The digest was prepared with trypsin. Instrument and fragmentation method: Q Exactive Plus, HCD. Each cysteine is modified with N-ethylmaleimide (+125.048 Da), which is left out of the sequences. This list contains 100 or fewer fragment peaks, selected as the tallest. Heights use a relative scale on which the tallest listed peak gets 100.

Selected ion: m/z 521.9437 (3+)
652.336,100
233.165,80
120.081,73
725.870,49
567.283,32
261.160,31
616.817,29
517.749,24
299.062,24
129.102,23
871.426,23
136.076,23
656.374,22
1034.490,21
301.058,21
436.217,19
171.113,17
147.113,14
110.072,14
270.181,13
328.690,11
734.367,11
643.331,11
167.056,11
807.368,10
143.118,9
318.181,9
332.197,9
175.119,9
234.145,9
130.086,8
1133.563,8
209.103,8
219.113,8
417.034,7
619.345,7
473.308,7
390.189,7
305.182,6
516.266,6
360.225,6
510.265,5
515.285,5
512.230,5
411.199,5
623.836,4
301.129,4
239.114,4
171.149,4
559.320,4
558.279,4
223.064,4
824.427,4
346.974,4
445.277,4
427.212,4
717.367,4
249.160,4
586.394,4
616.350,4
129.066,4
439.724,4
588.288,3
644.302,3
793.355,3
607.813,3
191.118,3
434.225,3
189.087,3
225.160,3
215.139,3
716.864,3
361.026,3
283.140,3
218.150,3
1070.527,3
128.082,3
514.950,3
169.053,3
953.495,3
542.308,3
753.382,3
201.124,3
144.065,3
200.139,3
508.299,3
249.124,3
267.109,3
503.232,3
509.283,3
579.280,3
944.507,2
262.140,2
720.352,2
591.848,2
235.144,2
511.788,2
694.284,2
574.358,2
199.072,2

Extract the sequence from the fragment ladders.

The precursor ion (m/z 521.9437, charge 3+) has a neutral mass of 1562.809 Da.

y series, C-terminal residue first, counted from water plus a proton (19.018):
y1 147.113: +128.095 = K
y2 234.145: +87.032 = S
y3 305.182: +71.037 = A
y4 434.225: +129.043 = E
y6 619.345: +185.120 = a gap that fits G + K (order open)
y7 734.367: +115.022 = D
y8 871.426: +137.059 = H
y9 1034.490: +163.064 = Y
y10 1133.563: +99.073 = V
How far from the last y ion to MH+? 430.25 = a gap, left open

b ladder as read from the N-terminus, with a proton (1.007) as the base:
b2 261.160: +260.153 = a gap that fits F + L/I (order open)
b3 332.197: +71.037 = A

The complement of y 1133.563 lies 99.06 from b 332.197: V

Putting the steps together: <260.153>AVVYHD<185.120>EASK. This is not a full sequence.

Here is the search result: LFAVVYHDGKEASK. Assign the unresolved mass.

260.153 Da is LF, whose residues add up to 260.152.
185.120 Da is GK, whose residues add up to 185.116.
Its calculated mass is 1562.809 Da, and the precursor gives 1562.809.

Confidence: near certain
Explained peaks: immonium H 110.072 | immonium F 120.081 | y1-H2O 129.102 | y1-NH3 130.086 | immonium Y 136.076 | internal-AV-CO 143.118 | y1 147.113 | internal-AV 171.113 | internal-FA-CO 191.118 | y4-NH3++ 209.103 | internal-FA 219.113 | a2 233.165 | y2 234.145 | b2 261.160 | internal-AVV 270.181 | internal-YH 301.129 | y3 305.182 | internal-FAV 318.181 | b3 332.197 | y8-H2O++ 427.212 | y4 434.225 | y8++ 436.217 | precursor-NH3+++ 516.266 | y9++ 517.749 | y10-H2O++ 558.279 | y10++ 567.283 | y11-H2O++ 607.813 | y11++ 616.817 | y6 619.345 | y12-H2O++ 643.331 | y12++ 652.336 | y13-H2O++ 716.864 | y13-H2O++ M+1 717.367 | y13++ 725.870 | y7 734.367 | y8 871.426 | y9 1034.490 | y10 1133.563